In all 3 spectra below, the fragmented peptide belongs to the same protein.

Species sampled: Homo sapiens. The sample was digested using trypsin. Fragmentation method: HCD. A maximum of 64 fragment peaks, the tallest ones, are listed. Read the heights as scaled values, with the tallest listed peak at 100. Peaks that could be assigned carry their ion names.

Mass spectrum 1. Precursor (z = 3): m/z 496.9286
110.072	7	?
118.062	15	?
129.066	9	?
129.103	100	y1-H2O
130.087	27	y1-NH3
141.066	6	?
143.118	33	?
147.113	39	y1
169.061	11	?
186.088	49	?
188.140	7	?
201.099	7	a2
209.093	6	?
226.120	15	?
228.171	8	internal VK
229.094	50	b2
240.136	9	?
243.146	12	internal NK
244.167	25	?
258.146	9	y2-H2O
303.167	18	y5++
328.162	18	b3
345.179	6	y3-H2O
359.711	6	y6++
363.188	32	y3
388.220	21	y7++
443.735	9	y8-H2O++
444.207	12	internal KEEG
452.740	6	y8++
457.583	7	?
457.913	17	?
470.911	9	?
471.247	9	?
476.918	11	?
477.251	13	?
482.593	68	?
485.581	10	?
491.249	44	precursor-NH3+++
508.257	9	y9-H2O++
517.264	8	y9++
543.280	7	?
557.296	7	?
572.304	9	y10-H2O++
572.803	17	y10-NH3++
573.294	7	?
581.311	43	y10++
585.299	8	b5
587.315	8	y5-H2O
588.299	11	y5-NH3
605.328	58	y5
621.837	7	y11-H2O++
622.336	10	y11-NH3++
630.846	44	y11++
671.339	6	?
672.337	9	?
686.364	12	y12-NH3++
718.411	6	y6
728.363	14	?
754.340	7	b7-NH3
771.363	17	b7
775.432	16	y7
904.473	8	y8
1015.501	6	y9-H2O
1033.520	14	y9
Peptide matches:
1. (carb)-GQVKEEGINKSEK, probability 99%

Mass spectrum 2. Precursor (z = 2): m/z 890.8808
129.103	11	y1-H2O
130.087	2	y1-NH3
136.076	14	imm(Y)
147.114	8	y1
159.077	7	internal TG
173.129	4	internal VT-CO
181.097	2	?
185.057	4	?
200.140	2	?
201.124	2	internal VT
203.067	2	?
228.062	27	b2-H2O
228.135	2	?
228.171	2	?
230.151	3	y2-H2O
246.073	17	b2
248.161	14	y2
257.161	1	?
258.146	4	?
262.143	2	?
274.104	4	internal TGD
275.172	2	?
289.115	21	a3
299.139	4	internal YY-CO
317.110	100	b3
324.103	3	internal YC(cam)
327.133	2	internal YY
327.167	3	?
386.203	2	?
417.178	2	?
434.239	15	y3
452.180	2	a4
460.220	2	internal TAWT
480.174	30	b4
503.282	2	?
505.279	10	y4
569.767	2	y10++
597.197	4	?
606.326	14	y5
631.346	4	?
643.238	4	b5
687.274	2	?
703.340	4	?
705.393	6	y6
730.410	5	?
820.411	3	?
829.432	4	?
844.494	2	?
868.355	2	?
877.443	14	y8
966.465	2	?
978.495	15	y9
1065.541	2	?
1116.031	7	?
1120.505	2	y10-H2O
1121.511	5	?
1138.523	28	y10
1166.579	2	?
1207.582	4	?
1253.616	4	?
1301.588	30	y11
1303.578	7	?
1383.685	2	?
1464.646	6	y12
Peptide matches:
1. (carb)-SDAYYC(cam)TGDVTAWTK, probability 99%

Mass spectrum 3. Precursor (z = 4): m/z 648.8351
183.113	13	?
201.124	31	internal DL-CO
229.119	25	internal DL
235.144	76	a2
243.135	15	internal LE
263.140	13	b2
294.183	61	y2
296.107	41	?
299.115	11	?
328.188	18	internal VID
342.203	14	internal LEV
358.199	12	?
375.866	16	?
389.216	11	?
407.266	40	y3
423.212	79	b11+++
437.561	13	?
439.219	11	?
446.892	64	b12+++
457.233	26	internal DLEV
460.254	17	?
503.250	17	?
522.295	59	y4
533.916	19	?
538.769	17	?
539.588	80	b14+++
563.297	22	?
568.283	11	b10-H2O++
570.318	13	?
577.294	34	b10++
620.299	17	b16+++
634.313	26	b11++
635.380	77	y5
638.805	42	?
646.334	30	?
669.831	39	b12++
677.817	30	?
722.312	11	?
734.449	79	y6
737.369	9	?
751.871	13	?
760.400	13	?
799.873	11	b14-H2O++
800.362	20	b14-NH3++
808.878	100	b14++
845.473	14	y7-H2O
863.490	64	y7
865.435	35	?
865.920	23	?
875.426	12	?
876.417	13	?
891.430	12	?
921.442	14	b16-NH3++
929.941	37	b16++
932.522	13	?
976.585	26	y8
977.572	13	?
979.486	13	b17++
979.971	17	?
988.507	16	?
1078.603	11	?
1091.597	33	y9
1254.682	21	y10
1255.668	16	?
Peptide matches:
1. YVKNTHATTHNAYDLEVIDIFK, probability 99%

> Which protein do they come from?
Poly [ADP-ribose] polymerase 1 (PARP1, P09874).

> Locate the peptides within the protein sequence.
SDAYYCTGDVTAWTK (306-320), GQVKEEGINKSEK (509-521), YVKNTHATTHNAYDLEVIDIFK (817-838).

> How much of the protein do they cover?
Of 1014 residues, they cover 50 (5%).